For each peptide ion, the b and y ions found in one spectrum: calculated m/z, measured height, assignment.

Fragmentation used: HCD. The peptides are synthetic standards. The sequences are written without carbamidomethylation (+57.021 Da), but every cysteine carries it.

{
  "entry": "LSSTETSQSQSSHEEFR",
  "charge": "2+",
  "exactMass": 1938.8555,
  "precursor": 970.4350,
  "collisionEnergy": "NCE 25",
  "mz": [175.119, 322.187, 451.230, 580.273, 711.816, 717.331, 804.363, 826.861, 870.377, 891.396, 921.416, 1106.486, 1234.545, 1321.577, 1422.624],
  "i": [0.48, 0.66, 0.39, 0.45, 0.59, 0.37, 0.46, 0.51, 0.73, 0.64, 0.25, 1.00, 0.38, 0.68, 0.73],
  "ann": ["y1", "y2", "y3", "y4", "y12(2+)", "y5", "y6", "y14(2+)", "y15(2+)", "y7", "b9", "y9", "y10", "y11", "y12"]
}

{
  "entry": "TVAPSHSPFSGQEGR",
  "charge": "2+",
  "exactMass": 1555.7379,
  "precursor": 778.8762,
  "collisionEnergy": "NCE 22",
  "mz": [201.123, 232.140, 272.160, 551.257, 593.304, 633.295, 643.300, 678.818, 680.336, 728.352, 877.416, 964.448, 1101.507, 1285.592, 1325.612],
  "i": [0.04, 0.04, 0.05, 0.02, 0.08, 0.01, 1.00, 0.64, 0.14, 0.02, 0.18, 0.13, 0.02, 0.08, 0.02],
  "ann": ["b2", "y2", "b3", "y10(2+)", "b6", "y6", "y12(2+)", "y13(2+)", "b7", "y14(2+)", "y8", "y9", "y10", "y12", "b13"]
}

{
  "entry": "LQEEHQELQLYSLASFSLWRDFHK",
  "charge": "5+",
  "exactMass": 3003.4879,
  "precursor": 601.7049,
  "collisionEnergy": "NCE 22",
  "mz": [147.113, 242.150, 465.239, 501.269, 502.933, 504.243, 531.944, 544.785, 568.273, 586.298, 618.320, 624.815, 661.836, 697.354, 706.346, 749.862, 753.896, 797.412, 878.944, 1135.538],
  "i": [0.02, 0.08, 0.08, 0.03, 0.08, 0.10, 0.16, 0.09, 0.67, 0.08, 0.12, 0.60, 0.55, 1.00, 0.12, 0.17, 0.36, 0.88, 0.05, 0.06],
  "ann": ["y1", "b2", "y11(3+)", "y7(2+)", "y12(3+)", "b8(2+)", "y13(3+)", "y8(2+)", "b9(2+)", "y14(3+)", "y9(2+)", "b10(2+)", "y10(2+)", "y11(2+)", "b11(2+)", "b12(2+)", "y12(2+)", "y13(2+)", "y14(2+)", "b9"]
}

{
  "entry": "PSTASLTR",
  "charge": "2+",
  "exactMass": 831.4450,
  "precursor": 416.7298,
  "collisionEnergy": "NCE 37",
  "mz": [175.119, 185.092, 276.167, 286.140, 389.251, 476.283, 547.320, 648.367, 658.341, 735.400],
  "i": [0.47, 0.18, 0.07, 0.04, 0.05, 0.24, 0.28, 0.52, 0.02, 1.00],
  "ann": ["y1", "b2", "y2", "b3", "y3", "y4", "y5", "y6", "b7", "y7"]
}

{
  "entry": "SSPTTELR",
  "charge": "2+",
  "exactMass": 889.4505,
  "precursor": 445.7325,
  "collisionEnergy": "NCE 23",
  "mz": [175.071, 175.119, 272.124, 288.203, 358.701, 373.172, 402.217, 417.246, 474.219, 518.293, 619.341, 716.394, 803.426],
  "i": [0.07, 0.01, 0.01, 0.01, 1.00, 0.01, 0.02, 0.01, 0.01, 0.03, 0.03, 0.15, 0.01],
  "ann": ["b2", "y1", "b3", "y2", "y6(2+)", "b4", "y7(2+)", "y3", "b5", "y4", "y5", "y6", "y7"]
}

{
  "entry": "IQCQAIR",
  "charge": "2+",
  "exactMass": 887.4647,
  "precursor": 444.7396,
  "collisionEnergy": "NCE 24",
  "mz": [175.119, 242.150, 388.198, 402.181, 487.299, 647.329, 775.388],
  "i": [0.27, 0.31, 0.14, 0.07, 0.12, 1.00, 0.24],
  "ann": ["y1", "b2", "y6(2+)", "b3", "y4", "y5", "y6"]
}

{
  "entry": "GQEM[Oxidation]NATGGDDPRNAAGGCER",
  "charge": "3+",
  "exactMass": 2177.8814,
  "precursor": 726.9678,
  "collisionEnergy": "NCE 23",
  "mz": [175.119, 186.087, 315.130, 462.165, 544.257, 576.208, 578.235, 601.770, 647.245, 649.272, 659.284, 673.276, 687.794, 716.305, 720.309, 730.297, 748.293, 765.815, 766.829, 801.334, 802.348, 805.315, 834.352, 859.369, 862.336, 932.887, 938.371, 977.363, 997.408, 1002.892, 1087.506, 1092.390],
  "i": [0.01, 0.11, 0.05, 0.04, 1.00, 0.02, 0.01, 0.04, 0.06, 0.02, 0.03, 0.01, 0.06, 0.31, 0.01, 0.01, 0.03, 0.01, 0.39, 0.01, 0.13, 0.01, 0.01, 0.16, 0.01, 0.11, 0.01, 0.01, 0.15, 0.01, 0.02, 0.07],
  "ann": ["y1", "b2", "b3", "b4", "y10(2+)", "b5", "y5", "y11(2+)", "b6", "y6", "y12(2+)", "b13(2+)", "y13(2+)", "y14(2+)", "y7", "b14(2+)", "b7", "b15(2+)", "y15(2+)", "b16(2+)", "y16(2+)", "b8", "y8", "y17(2+)", "b9", "y18(2+)", "b19(2+)", "b10", "y19(2+)", "b20(2+)", "y10", "b11"]
}

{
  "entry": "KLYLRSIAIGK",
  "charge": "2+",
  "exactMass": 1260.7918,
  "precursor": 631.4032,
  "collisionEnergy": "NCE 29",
  "mz": [147.113, 204.134, 242.186, 317.218, 388.255, 473.298, 510.814, 529.840, 558.350, 567.356, 761.467, 857.557, 874.551, 945.588, 1020.620, 1058.672, 1115.693, 1133.704],
  "i": [0.41, 1.00, 0.10, 0.46, 0.21, 0.21, 0.20, 0.25, 0.15, 0.45, 0.07, 0.21, 0.17, 0.61, 0.79, 0.86, 0.34, 0.54],
  "ann": ["y1", "y2", "b2", "y3", "y4", "b8(2+)", "y9(2+)", "b9(2+)", "b10(2+)", "y10(2+)", "b6", "y8", "b7", "b8", "y9", "b9", "b10", "y10"]
}

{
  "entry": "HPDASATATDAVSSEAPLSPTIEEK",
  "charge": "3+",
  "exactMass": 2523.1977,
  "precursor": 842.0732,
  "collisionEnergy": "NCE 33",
  "mz": [147.113, 235.119, 276.155, 340.654, 350.146, 376.172, 402.211, 405.198, 421.183, 426.696, 484.209, 507.279, 508.215, 518.282, 519.728, 542.798, 569.262, 579.252, 612.778, 680.300, 716.383, 751.337, 803.415, 852.385, 916.499, 967.412, 1013.551, 1038.449, 1084.589, 1137.517, 1213.631, 1224.549, 1300.663, 1387.695, 1440.624, 1511.661],
  "i": [0.04, 0.10, 0.05, 0.02, 0.02, 0.11, 0.01, 0.10, 0.03, 0.12, 0.35, 0.15, 0.02, 0.07, 0.53, 0.02, 0.18, 0.09, 0.10, 0.14, 0.51, 0.20, 0.39, 0.07, 0.11, 0.27, 1.00, 0.54, 0.28, 0.21, 0.06, 0.04, 0.08, 0.13, 0.02, 0.07],
  "ann": ["y1", "b2", "y2", "b7(2+)", "b3", "b8(2+)", "y7(2+)", "y3", "b4", "b9(2+)", "b10(2+)", "y9(2+)", "b5", "y4", "b11(2+)", "y10(2+)", "b12(2+)", "b6", "b13(2+)", "b7", "y6", "b8", "y7", "b9", "y8", "b10", "y9", "b11", "y10", "b12", "y11", "b13", "y12", "y13", "b15", "b16"]
}